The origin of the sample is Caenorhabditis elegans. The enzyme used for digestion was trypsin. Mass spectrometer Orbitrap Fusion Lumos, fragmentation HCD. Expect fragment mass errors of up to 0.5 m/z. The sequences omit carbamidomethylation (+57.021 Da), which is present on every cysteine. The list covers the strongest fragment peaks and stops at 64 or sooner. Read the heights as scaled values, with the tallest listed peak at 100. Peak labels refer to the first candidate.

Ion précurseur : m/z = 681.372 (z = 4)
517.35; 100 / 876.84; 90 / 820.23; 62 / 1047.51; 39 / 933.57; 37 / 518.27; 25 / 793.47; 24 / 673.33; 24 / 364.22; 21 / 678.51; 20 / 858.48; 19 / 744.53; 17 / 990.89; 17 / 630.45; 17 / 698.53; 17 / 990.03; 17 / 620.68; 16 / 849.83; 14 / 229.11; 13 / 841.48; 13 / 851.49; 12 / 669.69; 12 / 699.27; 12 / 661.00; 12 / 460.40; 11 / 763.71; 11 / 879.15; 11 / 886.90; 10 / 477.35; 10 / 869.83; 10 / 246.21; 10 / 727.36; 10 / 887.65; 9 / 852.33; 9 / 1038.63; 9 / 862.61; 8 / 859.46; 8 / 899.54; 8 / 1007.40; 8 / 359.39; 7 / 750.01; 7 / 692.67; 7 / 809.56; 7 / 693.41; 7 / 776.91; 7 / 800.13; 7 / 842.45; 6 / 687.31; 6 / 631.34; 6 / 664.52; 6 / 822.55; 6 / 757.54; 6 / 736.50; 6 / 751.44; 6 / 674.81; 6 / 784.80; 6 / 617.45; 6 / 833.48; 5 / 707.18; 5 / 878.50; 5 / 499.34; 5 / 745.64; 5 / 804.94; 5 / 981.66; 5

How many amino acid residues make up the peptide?
The peptide is 25 residues long.

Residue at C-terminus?
R = arginine.

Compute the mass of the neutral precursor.
2721.459 Da, calculated as (m/z − 1.00728) × 4.

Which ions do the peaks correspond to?
246.21 = y2, 359.39 = y3, 460.40 = y4, 517.35 = y5, 630.45 = y6, 744.53 = y7, 858.48 = y8, 664.52 = y12^2+, 886.90 = y16^2+, 364.22 = b3, 477.35 = b4, 693.41 = b6, 851.49 = b8, 620.68 = b12^2+, 698.53 = b13^2+, 820.23 = b15^2+, 876.84 = b16^2+, 990.03 = b18^2+, 1047.51 = b19^2+, 499.34 = y5-H2O, 841.48 = y8-NH3, 833.48 = b8-H2O, 518.27 = y5 M+1, 631.34 = y6 M+1, 745.64 = y7 M+1, 842.45 = y8-NH3 M+1, 859.46 = y8 M+1

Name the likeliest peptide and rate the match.
LLHITDTGVGMTRQDLINNLGTIAR
Match confidence: 99%
Alternatives: none

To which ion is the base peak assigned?
Peak at m/z 517.35, assigned y5: the last 5 residues (GTIAR), charge 1+.

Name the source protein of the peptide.
Endoplasmin homolog (enpl-1, Q22235), residues 132 to 156.

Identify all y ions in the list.
y2, y3, y4, y5, y6, y7, y8, y12 and y16.